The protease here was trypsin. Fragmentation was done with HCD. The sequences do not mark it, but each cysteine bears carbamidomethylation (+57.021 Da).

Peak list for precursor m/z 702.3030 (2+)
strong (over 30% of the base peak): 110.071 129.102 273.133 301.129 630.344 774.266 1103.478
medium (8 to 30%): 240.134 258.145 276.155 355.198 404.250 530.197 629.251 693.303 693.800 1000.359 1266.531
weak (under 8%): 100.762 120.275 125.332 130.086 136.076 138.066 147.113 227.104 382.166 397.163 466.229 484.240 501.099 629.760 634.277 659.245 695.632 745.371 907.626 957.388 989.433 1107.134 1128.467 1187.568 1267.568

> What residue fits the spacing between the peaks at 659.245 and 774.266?
The gap comes to 115.021. The residue that fits is aspartate (D), residue mass 115.027.

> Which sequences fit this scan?
* HYNDEDPEKEK (fairly confident, 90%)

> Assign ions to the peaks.
774.266 -> b6, 630.344 -> y5, 110.071 -> imm(H), 301.129 -> b2, 129.102 -> y1-H2O, 273.133 -> a2, 1103.478 -> y9, 693.800 -> precursor-NH3^2, 258.145 -> y2-H2O, 693.303 -> precursor-H2O^2, 404.250 -> y3, 1266.531 -> y10, 1000.359 -> b8, 629.251 -> b10^2, 276.155 -> y2, 530.197 -> b4, 355.198 -> int PEK, 397.163 -> b3-H2O, 989.433 -> y8, 147.113 -> y1, 227.104 -> int PE, 136.076 -> imm(Y), 659.245 -> b5, 484.240 -> int PEKE, 1128.467 -> b9, 745.371 -> y6, 130.086 -> y1-NH3